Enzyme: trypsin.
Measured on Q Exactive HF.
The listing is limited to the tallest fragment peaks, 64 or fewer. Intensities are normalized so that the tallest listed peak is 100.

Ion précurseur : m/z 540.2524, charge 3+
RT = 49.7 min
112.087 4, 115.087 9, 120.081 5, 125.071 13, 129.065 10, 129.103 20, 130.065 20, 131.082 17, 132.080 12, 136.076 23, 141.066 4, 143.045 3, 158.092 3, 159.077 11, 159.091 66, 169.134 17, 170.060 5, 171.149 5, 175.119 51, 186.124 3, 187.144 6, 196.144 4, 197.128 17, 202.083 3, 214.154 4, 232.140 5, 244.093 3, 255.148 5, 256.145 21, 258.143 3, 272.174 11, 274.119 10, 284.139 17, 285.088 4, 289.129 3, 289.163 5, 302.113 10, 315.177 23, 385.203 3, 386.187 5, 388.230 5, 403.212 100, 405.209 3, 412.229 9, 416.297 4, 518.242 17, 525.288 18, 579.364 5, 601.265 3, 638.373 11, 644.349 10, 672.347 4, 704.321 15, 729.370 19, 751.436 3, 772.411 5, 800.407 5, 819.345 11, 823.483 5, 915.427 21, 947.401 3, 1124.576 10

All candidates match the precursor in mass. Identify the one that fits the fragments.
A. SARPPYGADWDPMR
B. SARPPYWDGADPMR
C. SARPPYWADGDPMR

Answer A: SARPPYGADWDPMR.

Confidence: 99%
Identified fragments: 175.119 -> y1; 403.212 -> y3; 518.242 -> y4; 704.321 -> y5; 819.345 -> y6; 947.401 -> y8; 159.077 -> b2; 315.177 -> b3; 158.092 -> b3(2+); 412.229 -> b4; 255.148 -> b5(2+); 672.347 -> b6; 729.370 -> b7; 800.407 -> b8; 915.427 -> b9; 289.129 -> y2-NH3; 385.203 -> y3-H2O; 386.187 -> y3-NH3; 141.066 -> b2-H2O; 131.082 -> a2; 644.349 -> a6; 772.411 -> a8; 129.065 -> internal-GA; 244.093 -> internal-GAD; 274.119 -> internal-DW-CO; 302.113 -> internal-DW; 601.265 -> internal-PPYGAD; 112.087 -> immonium R-NH3; 136.076 -> immonium Y; 159.091 -> immonium W